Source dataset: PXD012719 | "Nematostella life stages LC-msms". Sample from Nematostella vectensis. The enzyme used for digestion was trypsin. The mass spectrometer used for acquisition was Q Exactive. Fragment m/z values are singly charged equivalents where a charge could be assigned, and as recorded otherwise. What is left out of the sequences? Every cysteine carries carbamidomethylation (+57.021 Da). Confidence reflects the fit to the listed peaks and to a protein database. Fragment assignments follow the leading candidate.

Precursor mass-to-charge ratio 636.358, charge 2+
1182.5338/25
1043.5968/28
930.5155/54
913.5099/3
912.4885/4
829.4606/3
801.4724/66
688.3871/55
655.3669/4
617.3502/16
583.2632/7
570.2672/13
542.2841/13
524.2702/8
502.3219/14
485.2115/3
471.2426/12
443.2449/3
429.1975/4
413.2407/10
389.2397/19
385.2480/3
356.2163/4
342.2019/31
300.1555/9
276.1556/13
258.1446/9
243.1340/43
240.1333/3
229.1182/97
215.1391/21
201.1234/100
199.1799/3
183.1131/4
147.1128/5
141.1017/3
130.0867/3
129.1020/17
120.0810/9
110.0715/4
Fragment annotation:
147.1128 → y1+ +K
276.1556 → y2+ +E
389.2397 → y3+ +L
502.3219 → y4+ +I
617.3502 → y5+ +D
688.3871 → y6+ +A
801.4724 → y7+ +I
930.5155 → y8+ +E
1043.5968 → y9+ +L
229.1182 → b2+ +DL
342.2019 → b3+ +L
471.2426 → b4+ +E
655.3669 → b6+ +IA
129.1020 → y1-H2O+
130.0867 → y1-NH3+
258.1446 → y2-H2O+
201.1234 → a2+
215.1391 → internal LE-CO
243.1340 → internal LE
300.1555 → internal IAD
356.2163 → internal LLE
413.2407 → internal IADI
429.1975 → internal EIAD
Hits: {"DLLEIADILEK": "99%"}
Modified residues: none
Theoretical neutral mass: 1270.7020 Da
Cleavages seen: 9 of 10
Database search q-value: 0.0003
Precursor neutral mass: 1270.701 Da